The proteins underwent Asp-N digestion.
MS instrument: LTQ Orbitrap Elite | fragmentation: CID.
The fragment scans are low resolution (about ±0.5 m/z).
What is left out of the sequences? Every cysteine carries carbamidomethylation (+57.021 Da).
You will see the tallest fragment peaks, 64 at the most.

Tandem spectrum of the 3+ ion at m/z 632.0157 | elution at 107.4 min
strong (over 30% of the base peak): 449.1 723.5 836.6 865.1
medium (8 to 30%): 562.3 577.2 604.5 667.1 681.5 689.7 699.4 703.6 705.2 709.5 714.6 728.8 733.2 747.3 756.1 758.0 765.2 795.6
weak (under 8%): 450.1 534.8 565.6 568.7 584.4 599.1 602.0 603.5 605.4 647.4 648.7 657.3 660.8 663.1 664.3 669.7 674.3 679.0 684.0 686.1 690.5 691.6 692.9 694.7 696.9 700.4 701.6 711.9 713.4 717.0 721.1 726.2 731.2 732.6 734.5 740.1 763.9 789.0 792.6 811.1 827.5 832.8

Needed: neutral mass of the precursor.
Neutral mass: 1893.025 Da; formula: (m/z − 1.00728) × 3.

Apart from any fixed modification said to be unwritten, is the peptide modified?
The answer is no.

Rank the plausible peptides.
DTLKQIGKALYTLPEGF
Certainty: very strong
Not ruled out: none

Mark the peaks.
- 449.1: y4
- 562.3: y5
- 699.4: b6
- 667.1: b12++
- 723.5: b13++
- 836.6: b15++
- 865.1: b16++
- 577.2: b16+++
- 714.6: b13-H2O++
- 450.1: y4 isotope
- 700.4: b6 isotope

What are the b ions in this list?
b6, b12, b13, b15 and b16.

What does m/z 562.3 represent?
For m/z 562.3, the assignment is y5: the last 5 residues (LPEGF), charge 1+.

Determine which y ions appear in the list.
y4 and y5.